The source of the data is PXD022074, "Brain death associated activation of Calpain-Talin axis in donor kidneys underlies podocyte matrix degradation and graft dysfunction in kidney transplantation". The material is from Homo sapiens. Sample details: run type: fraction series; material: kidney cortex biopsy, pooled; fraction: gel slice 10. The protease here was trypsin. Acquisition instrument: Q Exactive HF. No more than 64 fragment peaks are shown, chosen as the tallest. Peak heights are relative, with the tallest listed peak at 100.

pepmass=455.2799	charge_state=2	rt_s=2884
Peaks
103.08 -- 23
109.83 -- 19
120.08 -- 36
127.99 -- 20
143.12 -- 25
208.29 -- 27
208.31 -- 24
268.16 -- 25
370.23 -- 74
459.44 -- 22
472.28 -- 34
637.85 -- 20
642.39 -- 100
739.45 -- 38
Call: GLPGLLSPR
Match confidence: 90%
Also possible: none in contention
Chemical formula: C41H72N12O11
Precursor mass error: +1.0 ppm
Matched intensity: 61%
Cleavages seen: 3 of 8
Protein: BLOC-2 complex member HPS6 (HPS6, Q86YV9)
Residues: 257-265
Order not fixed by the main ion series: G1-L2, G4-L5, L6-R9
Peak annotations:
143.12	a2
268.16	b3
370.23	y7^2+
472.28	y4
642.39	y6
739.45	y7